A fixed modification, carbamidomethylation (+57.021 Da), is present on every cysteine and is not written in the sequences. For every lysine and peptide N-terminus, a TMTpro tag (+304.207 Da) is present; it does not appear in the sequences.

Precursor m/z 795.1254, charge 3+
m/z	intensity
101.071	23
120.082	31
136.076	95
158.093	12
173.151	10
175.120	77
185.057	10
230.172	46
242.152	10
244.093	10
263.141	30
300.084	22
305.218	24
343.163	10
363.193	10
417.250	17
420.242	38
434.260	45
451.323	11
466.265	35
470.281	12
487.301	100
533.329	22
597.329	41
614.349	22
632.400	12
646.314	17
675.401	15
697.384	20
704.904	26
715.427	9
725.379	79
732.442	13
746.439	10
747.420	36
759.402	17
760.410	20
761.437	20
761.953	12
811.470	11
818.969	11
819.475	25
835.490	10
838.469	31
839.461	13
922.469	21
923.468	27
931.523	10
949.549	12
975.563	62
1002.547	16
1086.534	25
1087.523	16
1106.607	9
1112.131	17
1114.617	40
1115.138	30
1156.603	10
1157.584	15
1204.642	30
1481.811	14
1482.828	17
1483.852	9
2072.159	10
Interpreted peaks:
ion	m/z
y1	175.120
y4	487.301
y8	975.563
y11	1204.642
y12 2+	818.969
b1	420.242
b2	533.329
b3	632.400
b4	747.420
b8 2+	704.904
b9 2+	761.437
y1-NH3	158.093
y4-NH3	470.281
int(GGDI)	343.163
imm(Q)	101.071
imm(F)	120.082
tag ion	305.218
Best candidate: DLVDKGGDIFLDQLAR
ID confidence: firm
PTMs: only the fixed ones
Error: +5.9 ppm
Matched intensity: 35%
Cleavages seen: 9 of 15
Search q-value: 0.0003
Taxon: Mus musculus
Observed mass: 2382.354 Da
Stretches of unproven order: G6-D8, F10-D12, Q13-A15

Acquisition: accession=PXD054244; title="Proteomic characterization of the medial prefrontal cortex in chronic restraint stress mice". The sample is from Mus musculus. Digestion of the proteins employed trypsin. Data were collected on Orbitrap Fusion Lumos.